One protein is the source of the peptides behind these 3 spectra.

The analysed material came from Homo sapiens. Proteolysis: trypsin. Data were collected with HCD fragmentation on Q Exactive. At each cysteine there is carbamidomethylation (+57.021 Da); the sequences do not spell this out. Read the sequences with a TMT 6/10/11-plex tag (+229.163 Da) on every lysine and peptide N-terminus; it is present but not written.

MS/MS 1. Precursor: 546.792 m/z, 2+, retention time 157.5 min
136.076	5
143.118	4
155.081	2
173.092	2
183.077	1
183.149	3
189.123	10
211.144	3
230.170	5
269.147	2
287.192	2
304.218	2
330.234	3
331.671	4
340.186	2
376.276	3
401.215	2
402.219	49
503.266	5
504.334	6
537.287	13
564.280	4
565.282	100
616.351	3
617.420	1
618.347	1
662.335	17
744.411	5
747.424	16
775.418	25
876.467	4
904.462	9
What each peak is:
y2	189.123
b1	287.192
b2	402.219
b3	565.282
b4	662.335
b5	775.418
b6	904.462
a3	537.287
a5	747.424
a6	876.467
PL-28 internal	183.149
PL internal	211.144
PLE internal	340.186
immonium Y	136.076
intact tag	230.170
Peptide: GDYPLEAV (firm, 99%)

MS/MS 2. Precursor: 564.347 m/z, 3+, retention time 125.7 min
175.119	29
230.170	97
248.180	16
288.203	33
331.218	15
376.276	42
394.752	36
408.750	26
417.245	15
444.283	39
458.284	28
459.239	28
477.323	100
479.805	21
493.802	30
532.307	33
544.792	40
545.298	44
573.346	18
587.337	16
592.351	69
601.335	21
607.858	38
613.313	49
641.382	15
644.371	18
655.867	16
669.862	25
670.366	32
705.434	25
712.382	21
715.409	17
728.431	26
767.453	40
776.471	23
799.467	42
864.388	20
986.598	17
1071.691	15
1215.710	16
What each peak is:
y1	376.276
y2	477.323
y3	592.351
y4	705.434
y5	776.471
b5(2+)	408.750
b6(2+)	458.284
b7	986.598
b7(2+)	493.802
b9(2+)	607.858
b2-17	532.307
b4-17	728.431
b5-17	799.467
intact tag	230.170
Peptide: YRPVAVALDTK (firm, 99%)

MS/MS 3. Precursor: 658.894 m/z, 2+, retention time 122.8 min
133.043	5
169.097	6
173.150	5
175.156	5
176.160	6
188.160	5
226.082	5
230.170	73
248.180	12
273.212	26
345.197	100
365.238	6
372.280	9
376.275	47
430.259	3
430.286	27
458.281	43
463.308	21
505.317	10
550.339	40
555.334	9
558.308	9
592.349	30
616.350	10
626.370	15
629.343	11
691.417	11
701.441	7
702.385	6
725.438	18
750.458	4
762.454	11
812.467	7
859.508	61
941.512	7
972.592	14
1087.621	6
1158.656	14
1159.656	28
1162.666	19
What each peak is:
y1	376.275
y2	505.317
y3	592.349
y4	691.417
y5	762.454
y6	859.508
y6(2+)	430.259
y7	972.592
b1	345.197
b2	458.281
b3	555.334
b4	626.370
b5	725.438
b6	812.467
b7	941.512
a2	430.286
PA internal	169.097
intact tag	230.170
Peptide: DLPAVSEK (firm, 99%)

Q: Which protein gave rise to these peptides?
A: Pyruvate kinase PKM (PKM, P14618).

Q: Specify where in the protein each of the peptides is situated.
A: YRPVAVALDTK (105-115), DLPAVSEK (217-224), GDYPLEAV (368-375).

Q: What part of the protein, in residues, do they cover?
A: In residues: 27 of 531, or 5%.